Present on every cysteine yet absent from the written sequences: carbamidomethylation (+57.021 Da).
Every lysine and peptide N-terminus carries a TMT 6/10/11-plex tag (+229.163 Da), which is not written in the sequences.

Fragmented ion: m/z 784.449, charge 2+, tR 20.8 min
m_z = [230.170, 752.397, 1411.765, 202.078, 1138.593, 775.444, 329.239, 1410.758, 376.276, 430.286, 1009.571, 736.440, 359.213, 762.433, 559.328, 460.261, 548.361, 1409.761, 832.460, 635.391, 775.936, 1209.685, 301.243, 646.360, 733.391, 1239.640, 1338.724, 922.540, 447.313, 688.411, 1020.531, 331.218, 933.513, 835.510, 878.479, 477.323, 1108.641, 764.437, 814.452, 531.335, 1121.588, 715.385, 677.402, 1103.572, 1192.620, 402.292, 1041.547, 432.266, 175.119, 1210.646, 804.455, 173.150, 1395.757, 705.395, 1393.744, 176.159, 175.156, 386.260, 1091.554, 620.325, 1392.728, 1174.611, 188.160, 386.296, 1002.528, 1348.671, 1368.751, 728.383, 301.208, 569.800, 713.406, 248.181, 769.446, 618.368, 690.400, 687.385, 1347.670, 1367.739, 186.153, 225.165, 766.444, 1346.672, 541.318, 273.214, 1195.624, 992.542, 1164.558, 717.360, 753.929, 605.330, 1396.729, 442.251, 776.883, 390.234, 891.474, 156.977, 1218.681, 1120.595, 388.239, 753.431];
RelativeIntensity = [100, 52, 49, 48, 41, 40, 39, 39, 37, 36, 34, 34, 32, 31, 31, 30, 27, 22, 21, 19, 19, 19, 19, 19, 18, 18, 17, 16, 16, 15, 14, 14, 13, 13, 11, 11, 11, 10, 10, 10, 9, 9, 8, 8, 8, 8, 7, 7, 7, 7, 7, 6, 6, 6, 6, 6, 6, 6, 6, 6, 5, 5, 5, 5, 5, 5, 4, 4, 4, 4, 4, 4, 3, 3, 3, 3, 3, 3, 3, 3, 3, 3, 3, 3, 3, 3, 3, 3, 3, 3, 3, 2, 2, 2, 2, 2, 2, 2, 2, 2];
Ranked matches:
#1 ETVSSVTSTAK, confident, 99%
Monoisotopic mass: 1566.8870 Da; Explained intensity: 52%; Neutral mass: 1566.883 Da; Stretches of unproven order: none
Ion assignments: 376.276 is y1; 447.313 is y2; 548.361 is y3; 635.391 is y4; 736.440 is y5; 835.510 is y6; 922.540 is y7; 1009.571 is y8; 1108.641 is y9; 1209.685 is y10; 359.213 is b1; 460.261 is b2; 559.328 is b3; 646.360 is b4; 733.391 is b5; 832.460 is b6; 933.513 is b7; 1121.588 is b9; 1192.620 is b10; 430.286 is y2-NH3; 618.368 is y4-NH3; 992.542 is y8-NH3; 442.251 is b2-H2O; 541.318 is b3-H2O; 715.385 is b5-H2O; 814.452 is b6-H2O; 1002.528 is b8-H2O; 1103.572 is b9-H2O; 1174.611 is b10-H2O; 331.218 is a1; 432.266 is a2; 531.335 is a3; 705.395 is a5; 775.444 is p-H2O 2+; 775.936 is p-NH3 2+; 230.170 is tag ion

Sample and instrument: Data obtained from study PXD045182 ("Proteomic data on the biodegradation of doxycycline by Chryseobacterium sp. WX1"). Biological source: Chryseobacterium sp. P567. Protease: trypsin. Fragmentation was carried out by HCD, with Orbitrap Exploris 480 as the instrument.